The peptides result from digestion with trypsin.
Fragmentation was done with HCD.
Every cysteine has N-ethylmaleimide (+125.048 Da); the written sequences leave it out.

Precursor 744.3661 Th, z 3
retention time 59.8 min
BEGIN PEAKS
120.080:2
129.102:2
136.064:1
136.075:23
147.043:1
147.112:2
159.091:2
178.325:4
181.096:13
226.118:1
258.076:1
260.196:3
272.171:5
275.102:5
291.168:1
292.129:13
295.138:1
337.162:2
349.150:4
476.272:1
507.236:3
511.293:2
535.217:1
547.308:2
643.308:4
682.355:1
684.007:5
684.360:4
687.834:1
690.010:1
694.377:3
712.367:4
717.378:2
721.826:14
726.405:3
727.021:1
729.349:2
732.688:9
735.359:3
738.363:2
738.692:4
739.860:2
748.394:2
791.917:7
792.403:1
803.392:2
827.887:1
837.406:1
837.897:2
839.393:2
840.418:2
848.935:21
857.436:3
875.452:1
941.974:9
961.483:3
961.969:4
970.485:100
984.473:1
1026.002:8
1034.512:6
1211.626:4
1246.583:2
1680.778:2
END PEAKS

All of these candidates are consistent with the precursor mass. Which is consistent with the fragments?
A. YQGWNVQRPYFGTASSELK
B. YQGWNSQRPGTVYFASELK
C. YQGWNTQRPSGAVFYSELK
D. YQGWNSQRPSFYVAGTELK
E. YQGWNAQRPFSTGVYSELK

Which one? B, YQGWNSQRPGTVYFASELK. Tally of matched b and y ions: 11 for A, 17 for B, 10 for C, 13 for D and 10 for E.

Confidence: 0.99
Peak annotations: F immonium at 120.080, y1-H2O at 129.102, Y immonium at 136.075, y1 at 147.112, W immonium at 159.091, y2 at 260.196, b2-NH3 at 275.102, b2 at 292.129, b3 at 349.150, y4 at 476.272, y5 at 547.308, y12^2 at 684.360, b12^2 at 687.834, y18^3 at 690.010, y6 at 694.377, parent-H2O^3 at 738.363, parent-NH3^3 at 738.692, y13^2 at 748.394, y14^2 at 791.917, y7-NH3 at 840.418, y15^2 at 848.935, y7 at 857.436, y16^2 at 941.974, y17-H2O^2 at 961.483, y17-NH3^2 at 961.969, y17^2 at 970.485, y18-NH3^2 at 1026.002, y18^2 at 1034.512, y11 at 1211.626